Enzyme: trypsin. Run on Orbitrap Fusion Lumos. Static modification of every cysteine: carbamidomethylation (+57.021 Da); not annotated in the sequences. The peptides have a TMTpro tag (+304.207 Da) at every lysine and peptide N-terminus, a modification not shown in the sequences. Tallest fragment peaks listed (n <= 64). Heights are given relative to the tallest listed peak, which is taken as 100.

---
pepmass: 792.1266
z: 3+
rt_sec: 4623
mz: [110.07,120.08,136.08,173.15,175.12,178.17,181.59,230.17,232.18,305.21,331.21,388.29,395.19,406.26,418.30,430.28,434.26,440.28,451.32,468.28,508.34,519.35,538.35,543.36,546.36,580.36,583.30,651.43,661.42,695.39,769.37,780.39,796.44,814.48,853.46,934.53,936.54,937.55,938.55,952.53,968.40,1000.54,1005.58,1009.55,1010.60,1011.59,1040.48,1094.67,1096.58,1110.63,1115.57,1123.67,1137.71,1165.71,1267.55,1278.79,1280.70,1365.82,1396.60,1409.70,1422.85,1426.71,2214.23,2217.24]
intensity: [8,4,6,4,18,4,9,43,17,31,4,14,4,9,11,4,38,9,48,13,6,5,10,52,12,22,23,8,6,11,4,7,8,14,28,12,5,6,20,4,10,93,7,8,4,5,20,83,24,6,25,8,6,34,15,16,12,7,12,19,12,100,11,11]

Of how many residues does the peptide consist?
14 residues in total.

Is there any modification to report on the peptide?
No modifications to list.

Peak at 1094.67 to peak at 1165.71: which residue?
The gap equals 71.04 and corresponds to alanine (A), which has a residue mass of 71.04.

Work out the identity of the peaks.
451.32: y1, 580.36: y2, 695.39: y3, 796.44: y4, 853.46: y5, 952.53: y6, 1009.55: y7, 1096.58: y8, 1280.70: y10, 434.26: b1, 1094.67: b4, 1165.71: b5, 1278.79: b6, 1365.82: b7, 1422.85: b8, 406.26: a1, 519.35: a2, 1137.71: a5, 661.42: internal-IKD, 305.21: whole tag

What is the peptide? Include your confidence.
EIKDAISGVGTDEK, probability 99%